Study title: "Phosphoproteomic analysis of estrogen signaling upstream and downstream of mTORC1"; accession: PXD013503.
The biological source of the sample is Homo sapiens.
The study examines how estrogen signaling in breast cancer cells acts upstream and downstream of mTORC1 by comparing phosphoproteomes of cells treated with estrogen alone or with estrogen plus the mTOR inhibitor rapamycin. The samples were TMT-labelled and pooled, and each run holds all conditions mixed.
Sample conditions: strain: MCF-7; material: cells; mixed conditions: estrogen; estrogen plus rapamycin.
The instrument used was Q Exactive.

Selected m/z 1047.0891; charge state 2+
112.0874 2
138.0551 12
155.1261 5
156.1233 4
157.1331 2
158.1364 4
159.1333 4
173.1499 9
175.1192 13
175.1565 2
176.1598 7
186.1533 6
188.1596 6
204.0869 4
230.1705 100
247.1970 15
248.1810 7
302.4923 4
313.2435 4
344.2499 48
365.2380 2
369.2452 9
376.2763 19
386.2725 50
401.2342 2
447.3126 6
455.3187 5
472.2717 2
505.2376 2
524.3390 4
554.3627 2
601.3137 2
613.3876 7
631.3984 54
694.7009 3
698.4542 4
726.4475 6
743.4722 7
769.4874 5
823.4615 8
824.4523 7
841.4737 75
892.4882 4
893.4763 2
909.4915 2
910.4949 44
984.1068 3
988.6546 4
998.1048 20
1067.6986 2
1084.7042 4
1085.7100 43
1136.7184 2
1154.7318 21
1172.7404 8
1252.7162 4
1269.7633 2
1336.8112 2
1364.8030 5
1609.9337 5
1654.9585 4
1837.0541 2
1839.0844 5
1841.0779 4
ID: (tmt)-RPATADS(ph)PK(tmt)PSAK(tmt)
How sure: high, 99%
Precursor mass error: -0.7 ppm | Protein: Protein ENL (MLLT1, Q03111) | Precursor neutral mass: 2092.164 Da | Residues whose order the peaks leave open: P2-A3, T4-A5, P10-S11
Annotated peaks:
376.2763 y1
447.3126 y2
631.3984 y4
988.6546 y5
1085.7100 y6
1252.7162 y7
386.2725 b1
554.3627 b3
726.4475 b5
841.4737 b6
613.3876 y4-H2O
1067.6986 y6-H2O
1154.7318 y7-H3PO4
1269.7633 y8-H3PO4
1609.9337 y12-H3PO4
823.4615 b6-H2O
824.4523 b6-NH3
910.4949 b7-H3PO4
1364.8030 b9-H3PO4
698.4542 a5
998.1048 prec-H3PO4^2
455.3187 internal PK(tmt)
112.0874 immonium R-NH3
230.1705 intact tag